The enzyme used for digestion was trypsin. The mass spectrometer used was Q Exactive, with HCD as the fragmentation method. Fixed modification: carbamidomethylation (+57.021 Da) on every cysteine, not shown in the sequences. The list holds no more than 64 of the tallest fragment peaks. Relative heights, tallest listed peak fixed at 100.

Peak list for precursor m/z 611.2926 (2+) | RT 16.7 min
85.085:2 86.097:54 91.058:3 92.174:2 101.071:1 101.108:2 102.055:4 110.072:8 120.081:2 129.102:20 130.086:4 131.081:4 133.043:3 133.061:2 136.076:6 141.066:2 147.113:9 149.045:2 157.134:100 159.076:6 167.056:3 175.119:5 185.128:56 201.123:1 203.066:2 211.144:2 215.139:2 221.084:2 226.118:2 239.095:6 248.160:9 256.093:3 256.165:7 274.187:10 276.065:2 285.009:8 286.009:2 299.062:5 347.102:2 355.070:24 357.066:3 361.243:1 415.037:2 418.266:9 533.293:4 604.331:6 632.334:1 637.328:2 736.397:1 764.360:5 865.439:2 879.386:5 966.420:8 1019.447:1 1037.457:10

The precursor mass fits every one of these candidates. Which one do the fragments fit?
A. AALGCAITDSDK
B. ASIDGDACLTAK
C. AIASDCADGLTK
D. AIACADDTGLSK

C
Matched b and y ions stand at 3 for A, 2 for B, 12 for C and 5 for D.

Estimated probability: 0.99
Fragment ions: 86.097 -> Imm-L/I, 101.108 -> Imm-K, 129.102 -> y1-H2O, 130.086 -> y1-NH3, 131.081 -> AS-CO internal, 133.043 -> Imm-C(cam), 141.066 -> AS-H2O internal, 147.113 -> y1, 157.134 -> a2, 159.076 -> AS internal, 185.128 -> b2, 203.066 -> SD internal, 215.139 -> LT internal, 248.160 -> y2, 256.165 -> b3, 276.065 -> DC internal, 347.102 -> DCA internal, 361.243 -> y3, 418.266 -> y4, 533.293 -> y5, 604.331 -> y6, 764.360 -> y7, 879.386 -> y8, 966.420 -> y9, 1019.447 -> y10-H2O, 1037.457 -> y10